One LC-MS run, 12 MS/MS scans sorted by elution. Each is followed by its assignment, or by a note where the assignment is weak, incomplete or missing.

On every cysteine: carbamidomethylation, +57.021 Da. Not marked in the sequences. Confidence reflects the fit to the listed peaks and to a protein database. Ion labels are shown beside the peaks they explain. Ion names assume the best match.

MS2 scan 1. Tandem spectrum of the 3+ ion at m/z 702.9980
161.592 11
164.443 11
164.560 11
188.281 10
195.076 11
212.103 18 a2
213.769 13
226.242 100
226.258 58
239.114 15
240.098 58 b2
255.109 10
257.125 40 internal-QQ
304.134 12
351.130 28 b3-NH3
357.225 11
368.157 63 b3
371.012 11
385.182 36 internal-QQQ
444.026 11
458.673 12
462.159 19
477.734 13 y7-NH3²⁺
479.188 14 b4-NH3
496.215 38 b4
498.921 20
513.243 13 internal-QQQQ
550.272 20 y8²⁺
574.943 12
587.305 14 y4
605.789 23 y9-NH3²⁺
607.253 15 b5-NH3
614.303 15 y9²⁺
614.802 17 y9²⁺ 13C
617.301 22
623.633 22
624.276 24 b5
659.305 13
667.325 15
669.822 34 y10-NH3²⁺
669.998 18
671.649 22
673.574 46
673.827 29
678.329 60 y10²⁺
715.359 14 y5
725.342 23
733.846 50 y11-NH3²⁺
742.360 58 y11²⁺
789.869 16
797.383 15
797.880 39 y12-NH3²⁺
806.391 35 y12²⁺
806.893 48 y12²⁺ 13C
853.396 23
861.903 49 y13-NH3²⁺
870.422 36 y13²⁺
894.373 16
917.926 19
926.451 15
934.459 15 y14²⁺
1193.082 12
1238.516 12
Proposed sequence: [Gln->pyro-Glu]-QQQQQQQQQQQQHQFR (prob. 99%)

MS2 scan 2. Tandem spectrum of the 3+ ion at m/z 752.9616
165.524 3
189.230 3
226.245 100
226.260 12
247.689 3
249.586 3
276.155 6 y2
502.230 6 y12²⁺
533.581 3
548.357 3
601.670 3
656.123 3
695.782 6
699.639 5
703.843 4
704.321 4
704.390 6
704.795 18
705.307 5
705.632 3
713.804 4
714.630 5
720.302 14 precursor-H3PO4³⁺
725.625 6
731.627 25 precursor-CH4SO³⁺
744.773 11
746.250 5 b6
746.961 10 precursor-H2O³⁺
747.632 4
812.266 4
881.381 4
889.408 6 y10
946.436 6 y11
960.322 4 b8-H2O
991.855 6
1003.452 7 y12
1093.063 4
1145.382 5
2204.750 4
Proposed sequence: S[Phospho]RSYGDMTEM[Oxidation]GGGGGGGGRDEK (prob. 20%); else S[Phospho]RSYGDM[Oxidation]TEMGGGGGGGGRDEK (prob. 15%); else SRS[Phospho]YGDM[Oxidation]TEMGGGGGGGGRDEK (prob. 10%); else SRSY[Phospho]GDM[Oxidation]TEMGGGGGGGGRDEK (prob. 10%)

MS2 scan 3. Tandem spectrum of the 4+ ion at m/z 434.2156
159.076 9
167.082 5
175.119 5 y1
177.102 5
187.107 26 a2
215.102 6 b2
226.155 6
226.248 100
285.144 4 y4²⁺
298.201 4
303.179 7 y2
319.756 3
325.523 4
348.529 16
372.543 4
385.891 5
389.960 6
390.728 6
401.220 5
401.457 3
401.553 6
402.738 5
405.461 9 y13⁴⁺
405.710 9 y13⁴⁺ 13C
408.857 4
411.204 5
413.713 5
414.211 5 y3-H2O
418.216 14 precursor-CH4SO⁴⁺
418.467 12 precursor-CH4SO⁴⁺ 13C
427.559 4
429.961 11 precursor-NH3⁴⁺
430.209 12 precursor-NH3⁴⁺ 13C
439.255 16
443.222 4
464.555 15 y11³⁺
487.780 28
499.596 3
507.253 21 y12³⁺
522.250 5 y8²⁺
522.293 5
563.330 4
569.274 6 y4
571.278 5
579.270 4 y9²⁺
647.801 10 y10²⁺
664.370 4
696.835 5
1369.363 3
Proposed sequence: DVKPHNVM[Oxidation]IDHEQR (prob. 99%)

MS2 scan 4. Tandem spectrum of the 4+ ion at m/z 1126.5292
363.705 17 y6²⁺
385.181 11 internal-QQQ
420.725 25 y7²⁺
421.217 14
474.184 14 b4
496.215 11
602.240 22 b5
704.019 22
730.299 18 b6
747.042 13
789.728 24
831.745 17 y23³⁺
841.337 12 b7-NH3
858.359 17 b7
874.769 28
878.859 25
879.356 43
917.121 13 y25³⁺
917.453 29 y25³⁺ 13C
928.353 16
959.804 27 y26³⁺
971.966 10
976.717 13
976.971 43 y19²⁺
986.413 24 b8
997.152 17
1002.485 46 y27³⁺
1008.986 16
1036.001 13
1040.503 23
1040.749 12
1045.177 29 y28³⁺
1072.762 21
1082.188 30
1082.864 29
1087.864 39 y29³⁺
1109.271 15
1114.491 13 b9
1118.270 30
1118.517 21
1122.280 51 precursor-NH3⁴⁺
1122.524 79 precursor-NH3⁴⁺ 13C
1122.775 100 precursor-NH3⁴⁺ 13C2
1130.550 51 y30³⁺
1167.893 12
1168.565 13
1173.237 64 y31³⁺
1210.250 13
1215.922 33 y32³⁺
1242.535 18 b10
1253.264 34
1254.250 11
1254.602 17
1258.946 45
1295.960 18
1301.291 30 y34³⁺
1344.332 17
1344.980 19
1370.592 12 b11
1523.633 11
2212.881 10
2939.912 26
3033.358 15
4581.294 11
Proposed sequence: SEEQQQQQQQQQQQQQQQQRPPPSSTSSSVADNNRPPSR (prob. 90%)

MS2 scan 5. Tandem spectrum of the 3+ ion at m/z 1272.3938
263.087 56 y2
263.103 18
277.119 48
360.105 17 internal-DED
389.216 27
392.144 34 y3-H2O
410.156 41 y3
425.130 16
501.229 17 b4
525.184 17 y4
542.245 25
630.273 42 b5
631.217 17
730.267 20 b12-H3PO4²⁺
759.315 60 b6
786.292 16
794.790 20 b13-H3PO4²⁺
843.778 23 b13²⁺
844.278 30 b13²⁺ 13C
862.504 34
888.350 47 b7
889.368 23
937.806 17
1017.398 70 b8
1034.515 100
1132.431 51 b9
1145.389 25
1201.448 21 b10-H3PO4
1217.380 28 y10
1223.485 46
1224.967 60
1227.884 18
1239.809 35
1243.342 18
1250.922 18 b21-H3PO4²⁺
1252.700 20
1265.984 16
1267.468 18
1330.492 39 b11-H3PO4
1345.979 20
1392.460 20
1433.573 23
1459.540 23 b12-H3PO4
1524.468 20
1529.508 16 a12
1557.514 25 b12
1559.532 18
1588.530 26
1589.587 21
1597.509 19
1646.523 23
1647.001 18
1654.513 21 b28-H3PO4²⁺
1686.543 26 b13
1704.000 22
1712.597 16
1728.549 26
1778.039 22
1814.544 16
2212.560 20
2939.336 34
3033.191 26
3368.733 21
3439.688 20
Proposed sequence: KQDEEEEEDS[Phospho]EEEGEEGS[Phospho]EEDGEDM[Oxidation]DEDFED (prob. 99%)

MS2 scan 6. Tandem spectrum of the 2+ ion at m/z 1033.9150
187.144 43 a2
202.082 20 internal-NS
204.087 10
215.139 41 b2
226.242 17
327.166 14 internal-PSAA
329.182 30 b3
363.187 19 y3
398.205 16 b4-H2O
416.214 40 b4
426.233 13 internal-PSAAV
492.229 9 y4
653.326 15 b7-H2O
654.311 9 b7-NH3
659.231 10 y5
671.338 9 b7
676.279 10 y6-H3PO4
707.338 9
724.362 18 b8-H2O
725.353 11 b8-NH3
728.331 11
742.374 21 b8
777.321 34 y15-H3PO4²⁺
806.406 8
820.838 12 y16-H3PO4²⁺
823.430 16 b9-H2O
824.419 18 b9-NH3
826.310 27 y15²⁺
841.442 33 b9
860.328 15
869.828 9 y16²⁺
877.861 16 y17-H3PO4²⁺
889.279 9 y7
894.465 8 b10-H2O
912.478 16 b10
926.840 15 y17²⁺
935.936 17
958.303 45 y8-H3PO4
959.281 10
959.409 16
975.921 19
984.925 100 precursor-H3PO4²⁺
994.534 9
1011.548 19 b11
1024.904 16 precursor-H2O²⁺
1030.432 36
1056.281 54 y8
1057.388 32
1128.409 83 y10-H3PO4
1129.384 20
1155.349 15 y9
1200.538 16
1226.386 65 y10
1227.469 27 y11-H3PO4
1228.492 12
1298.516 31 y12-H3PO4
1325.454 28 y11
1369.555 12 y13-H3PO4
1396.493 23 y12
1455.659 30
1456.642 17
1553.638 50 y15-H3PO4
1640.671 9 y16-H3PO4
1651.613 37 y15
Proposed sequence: TLNSPSAAVAVS[Phospho]DDS[Phospho]ESEK (prob. 99%)

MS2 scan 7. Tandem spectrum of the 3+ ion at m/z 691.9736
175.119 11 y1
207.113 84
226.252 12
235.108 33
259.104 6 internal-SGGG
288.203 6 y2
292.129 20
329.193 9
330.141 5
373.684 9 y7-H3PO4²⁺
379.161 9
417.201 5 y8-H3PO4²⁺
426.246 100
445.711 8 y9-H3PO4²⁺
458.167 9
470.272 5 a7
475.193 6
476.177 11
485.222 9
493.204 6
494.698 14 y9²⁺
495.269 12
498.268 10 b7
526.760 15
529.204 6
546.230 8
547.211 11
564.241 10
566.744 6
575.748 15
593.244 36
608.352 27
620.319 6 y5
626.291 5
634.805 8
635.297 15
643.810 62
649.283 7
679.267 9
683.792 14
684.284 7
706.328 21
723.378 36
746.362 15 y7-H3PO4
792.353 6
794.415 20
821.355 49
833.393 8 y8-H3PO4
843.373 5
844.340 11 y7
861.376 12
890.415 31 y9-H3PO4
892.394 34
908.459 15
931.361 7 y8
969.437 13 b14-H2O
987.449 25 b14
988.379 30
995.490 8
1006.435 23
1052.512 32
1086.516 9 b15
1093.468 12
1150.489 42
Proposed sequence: LGGGGGVSSGGGSGVGSGS[Phospho]SNMLR (prob. 80%); else LGGGGGVSSGGGSGVGSGSS[Phospho]NMLR (prob. 5%)

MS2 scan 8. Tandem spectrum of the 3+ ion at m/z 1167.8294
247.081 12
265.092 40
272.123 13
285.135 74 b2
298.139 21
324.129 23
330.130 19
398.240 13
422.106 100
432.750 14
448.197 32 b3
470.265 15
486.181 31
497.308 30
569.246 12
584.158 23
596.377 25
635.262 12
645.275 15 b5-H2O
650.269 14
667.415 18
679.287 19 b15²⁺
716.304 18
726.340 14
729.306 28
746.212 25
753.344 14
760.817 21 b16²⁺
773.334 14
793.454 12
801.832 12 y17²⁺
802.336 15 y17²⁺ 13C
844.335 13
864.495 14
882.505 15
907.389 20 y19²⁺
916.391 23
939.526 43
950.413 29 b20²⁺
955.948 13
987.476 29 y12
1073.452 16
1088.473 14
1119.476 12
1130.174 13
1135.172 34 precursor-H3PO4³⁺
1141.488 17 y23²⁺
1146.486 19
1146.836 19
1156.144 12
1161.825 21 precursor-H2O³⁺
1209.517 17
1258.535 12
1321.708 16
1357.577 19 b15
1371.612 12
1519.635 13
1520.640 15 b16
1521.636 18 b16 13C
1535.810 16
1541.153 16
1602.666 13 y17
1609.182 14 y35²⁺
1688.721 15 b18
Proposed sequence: FHYQSGGSGGGGGAHYPAPNPGM[Oxidation]FS[Phospho]PNTGGGGGTAAK (prob. 60%)

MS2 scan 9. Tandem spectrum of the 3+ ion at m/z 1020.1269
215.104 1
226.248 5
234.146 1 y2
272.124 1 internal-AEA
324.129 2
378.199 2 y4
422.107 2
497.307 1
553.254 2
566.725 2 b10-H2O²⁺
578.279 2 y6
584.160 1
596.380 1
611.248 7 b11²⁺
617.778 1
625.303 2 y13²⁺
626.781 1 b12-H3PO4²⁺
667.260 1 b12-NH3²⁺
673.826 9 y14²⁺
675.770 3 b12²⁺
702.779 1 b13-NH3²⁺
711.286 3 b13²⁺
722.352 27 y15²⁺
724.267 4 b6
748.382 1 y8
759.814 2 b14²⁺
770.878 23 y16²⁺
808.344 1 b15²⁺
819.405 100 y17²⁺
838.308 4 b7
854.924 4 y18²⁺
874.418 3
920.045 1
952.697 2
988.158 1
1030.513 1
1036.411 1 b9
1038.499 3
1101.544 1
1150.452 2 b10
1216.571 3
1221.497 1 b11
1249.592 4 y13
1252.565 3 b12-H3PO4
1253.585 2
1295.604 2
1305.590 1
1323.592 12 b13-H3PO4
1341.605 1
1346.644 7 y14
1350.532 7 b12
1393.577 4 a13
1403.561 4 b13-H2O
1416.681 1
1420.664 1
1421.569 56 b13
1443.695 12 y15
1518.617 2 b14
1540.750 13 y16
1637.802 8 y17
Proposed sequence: [Acetyl]-SSS[Phospho]PSRNPTNAEAPPPPPTSTDAVAEGSSK (prob. 45%); else [Acetyl]-S[Phospho]SSPSRNPTNAEAPPPPPTSTDAVAEGSSK (prob. 35%); else [Acetyl]-SS[Phospho]SPSRNPTNAEAPPPPPTSTDAVAEGSSK (prob. 10%); else [Acetyl]-SSSPS[Phospho]RNPTNAEAPPPPPTSTDAVAEGSSK (prob. 10%)

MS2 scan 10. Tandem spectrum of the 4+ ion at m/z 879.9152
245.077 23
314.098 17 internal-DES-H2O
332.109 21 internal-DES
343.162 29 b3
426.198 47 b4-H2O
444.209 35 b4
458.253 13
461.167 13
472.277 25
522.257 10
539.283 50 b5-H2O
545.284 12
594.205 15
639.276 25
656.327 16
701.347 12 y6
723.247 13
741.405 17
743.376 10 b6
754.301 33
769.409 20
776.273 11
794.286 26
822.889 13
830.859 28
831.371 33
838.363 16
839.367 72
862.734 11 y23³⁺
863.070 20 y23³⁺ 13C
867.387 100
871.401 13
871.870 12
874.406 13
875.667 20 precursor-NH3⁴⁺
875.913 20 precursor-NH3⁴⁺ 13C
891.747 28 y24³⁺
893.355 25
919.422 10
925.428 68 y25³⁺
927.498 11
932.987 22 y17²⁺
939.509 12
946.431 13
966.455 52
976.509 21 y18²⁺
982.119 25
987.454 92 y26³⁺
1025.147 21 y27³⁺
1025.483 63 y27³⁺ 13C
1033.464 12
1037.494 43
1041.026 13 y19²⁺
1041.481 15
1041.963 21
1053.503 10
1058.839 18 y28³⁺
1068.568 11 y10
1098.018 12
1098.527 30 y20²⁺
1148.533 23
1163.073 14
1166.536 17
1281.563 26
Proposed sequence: DNLTLWTSDM[Oxidation]QDESPEEIKEAAAPKPAEEQK (prob. 90%)

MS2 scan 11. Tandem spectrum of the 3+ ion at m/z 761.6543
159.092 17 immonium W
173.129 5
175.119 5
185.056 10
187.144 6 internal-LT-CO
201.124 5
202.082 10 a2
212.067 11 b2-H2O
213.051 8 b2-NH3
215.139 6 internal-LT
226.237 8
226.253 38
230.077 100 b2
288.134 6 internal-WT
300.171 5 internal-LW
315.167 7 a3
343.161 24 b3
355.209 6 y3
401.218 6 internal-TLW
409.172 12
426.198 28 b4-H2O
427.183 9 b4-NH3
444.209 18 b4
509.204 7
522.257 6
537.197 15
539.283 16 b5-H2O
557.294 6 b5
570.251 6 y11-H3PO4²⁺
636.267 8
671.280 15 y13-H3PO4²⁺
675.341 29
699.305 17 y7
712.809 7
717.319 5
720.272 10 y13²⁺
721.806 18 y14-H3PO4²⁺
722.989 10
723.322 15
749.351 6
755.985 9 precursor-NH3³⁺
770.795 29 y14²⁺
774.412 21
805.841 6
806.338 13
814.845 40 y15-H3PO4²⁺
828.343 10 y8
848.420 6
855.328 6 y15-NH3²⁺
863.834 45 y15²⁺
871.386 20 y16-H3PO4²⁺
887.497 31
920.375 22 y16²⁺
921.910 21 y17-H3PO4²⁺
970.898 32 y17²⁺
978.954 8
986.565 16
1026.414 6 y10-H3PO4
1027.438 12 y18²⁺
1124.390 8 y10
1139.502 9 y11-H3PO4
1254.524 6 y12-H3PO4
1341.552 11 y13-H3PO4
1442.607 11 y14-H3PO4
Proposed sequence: DNLTLWTSDIS[Phospho]EEGGDDAHK (prob. 99%)

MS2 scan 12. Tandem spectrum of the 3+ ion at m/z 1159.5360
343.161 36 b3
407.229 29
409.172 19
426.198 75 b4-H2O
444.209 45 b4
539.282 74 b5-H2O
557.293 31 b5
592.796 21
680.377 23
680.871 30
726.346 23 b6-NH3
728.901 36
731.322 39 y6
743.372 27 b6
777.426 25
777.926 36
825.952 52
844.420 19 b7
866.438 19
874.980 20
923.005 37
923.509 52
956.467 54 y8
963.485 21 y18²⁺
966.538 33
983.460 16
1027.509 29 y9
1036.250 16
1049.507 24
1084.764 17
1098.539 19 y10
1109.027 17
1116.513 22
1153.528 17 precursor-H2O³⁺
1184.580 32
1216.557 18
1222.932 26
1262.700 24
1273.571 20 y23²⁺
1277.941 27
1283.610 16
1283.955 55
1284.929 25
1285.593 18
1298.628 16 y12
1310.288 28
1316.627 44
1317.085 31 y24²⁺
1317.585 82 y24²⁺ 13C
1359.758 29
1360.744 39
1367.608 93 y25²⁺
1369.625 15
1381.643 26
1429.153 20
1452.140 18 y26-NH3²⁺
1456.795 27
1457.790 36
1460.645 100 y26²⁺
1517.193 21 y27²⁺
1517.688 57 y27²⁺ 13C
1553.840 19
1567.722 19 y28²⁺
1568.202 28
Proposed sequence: DNLTLWTSDM[Oxidation]QDDAADEIKEAAAPKPTEEQQ (prob. 90%)

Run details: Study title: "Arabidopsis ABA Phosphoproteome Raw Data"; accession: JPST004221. Species of origin: Arabidopsis thaliana. The sample: strain: Col-0; genotype: wild type; material: root; treatment: abscisic acid (ABA); dose: 50 µM; time: 0 min; extract: phosphopeptide enrichment (HAMMOC). Proteins were subjected to digestion with trypsin. Mass spectrometer Q Exactive, fragmentation HCD.